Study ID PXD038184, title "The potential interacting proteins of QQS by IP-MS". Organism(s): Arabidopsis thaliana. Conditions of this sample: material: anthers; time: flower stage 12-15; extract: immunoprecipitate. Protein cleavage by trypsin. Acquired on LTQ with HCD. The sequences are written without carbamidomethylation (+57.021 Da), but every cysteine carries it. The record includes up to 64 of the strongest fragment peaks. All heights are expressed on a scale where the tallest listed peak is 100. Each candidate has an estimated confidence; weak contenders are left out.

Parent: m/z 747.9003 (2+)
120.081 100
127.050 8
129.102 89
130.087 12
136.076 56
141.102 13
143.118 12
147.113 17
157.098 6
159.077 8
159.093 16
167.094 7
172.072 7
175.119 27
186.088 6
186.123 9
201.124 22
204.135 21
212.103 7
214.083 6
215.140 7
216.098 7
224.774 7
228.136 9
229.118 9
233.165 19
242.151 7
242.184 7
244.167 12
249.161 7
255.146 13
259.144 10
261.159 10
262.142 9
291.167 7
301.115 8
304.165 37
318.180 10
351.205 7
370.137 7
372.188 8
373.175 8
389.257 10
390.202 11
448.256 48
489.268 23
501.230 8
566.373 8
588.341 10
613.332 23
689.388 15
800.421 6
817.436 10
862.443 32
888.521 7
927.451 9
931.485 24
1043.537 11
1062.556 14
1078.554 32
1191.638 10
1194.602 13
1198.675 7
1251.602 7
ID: VGFIFNQTVVQDK (prob. 0.99)
Modifications: none
Formula: C69H107N17O20
Precursor mass error: -1.2 ppm
Intensity explained: 49%
Bond coverage: 11 of 12
Order not fixed by the main ion series: V1-G2
Peak assignments:
120.081 100 Imm-F
127.050 8 ?
129.102 89 a2
130.087 12 y1-17
136.076 56 ?
141.102 13 ?
143.118 12 ?
147.113 17 y1
157.098 6 b2
159.077 8 ?
159.093 16 ?
167.094 7 ?
172.072 7 ?
175.119 27 ?
186.088 6 ?
186.123 9 ?
201.124 22 int(TV)
204.135 21 ?
212.103 7 ?
214.083 6 ?
215.140 7 ?
216.098 7 ?
224.774 7 ?
228.136 9 int(VQ)
229.118 9 ?
233.165 19 int(FI-28)
242.151 7 ?
242.184 7 ?
244.167 12 ?
249.161 7 ?
255.146 13 ?
259.144 10 ?
261.159 10 int(FI)
262.142 9 y2
291.167 7 ?
301.115 8 ?
304.165 37 b3
318.180 10 int(GFI)
351.205 7 ?
370.137 7 ?
372.188 8 y3-18
373.175 8 y3-17
389.257 10 ?
390.202 11 y3
448.256 48 ?
489.268 23 y4
501.230 8 ?
566.373 8 ?
588.341 10 y5
613.332 23 ?
689.388 15 y6
800.421 6 y7-17
817.436 10 y7
862.443 32 ?
888.521 7 ?
927.451 9 ?
931.485 24 y8
1043.537 11 ?
1062.556 14 ?
1078.554 32 y9
1191.638 10 y10
1194.602 13 ?
1198.675 7 ?
1251.602 7 ?